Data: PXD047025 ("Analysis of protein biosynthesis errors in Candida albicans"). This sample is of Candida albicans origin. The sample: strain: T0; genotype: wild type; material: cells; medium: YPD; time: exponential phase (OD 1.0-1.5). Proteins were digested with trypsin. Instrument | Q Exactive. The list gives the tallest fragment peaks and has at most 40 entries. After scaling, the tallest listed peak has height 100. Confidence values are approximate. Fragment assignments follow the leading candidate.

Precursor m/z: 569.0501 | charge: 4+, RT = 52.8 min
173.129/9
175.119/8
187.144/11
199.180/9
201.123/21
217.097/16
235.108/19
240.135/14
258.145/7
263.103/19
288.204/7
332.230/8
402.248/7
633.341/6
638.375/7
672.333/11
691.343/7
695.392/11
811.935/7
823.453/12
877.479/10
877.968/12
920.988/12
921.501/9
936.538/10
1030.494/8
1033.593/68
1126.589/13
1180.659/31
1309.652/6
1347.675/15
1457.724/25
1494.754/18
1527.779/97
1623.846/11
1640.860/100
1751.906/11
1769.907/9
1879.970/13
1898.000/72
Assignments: {"332.230": "y3", "672.333": "y12++", "1527.779": "y14", "1640.860": "y15", "877.479": "y16++", "920.988": "y17++", "1898.000": "y18", "633.341": "y18+++", "263.103": "b2", "1623.846": "y15-NH3", "811.935": "y15-H2O++", "235.108": "a2", "173.129": "int SL-CO", "201.123": "int SL", "240.135": "int EK-H2O", "258.145": "int EK"}
Suggested sequence: FDLGSLLALH[Carbamidomethyl]GEGSTEEKGKK [less likely] / FDLGSLLALHGEGSTEE[Carbamidomethyl]KGKK [less likely] / FDLGSLLALHGEGSTE[Carbamidomethyl]EKGKK [less likely] / FDLGSLLALHGE[Carbamidomethyl]GSTEEKGKK [less likely]
Too few site-determining ions to place the modification firmly.
Measured neutral mass: 2272.171 Da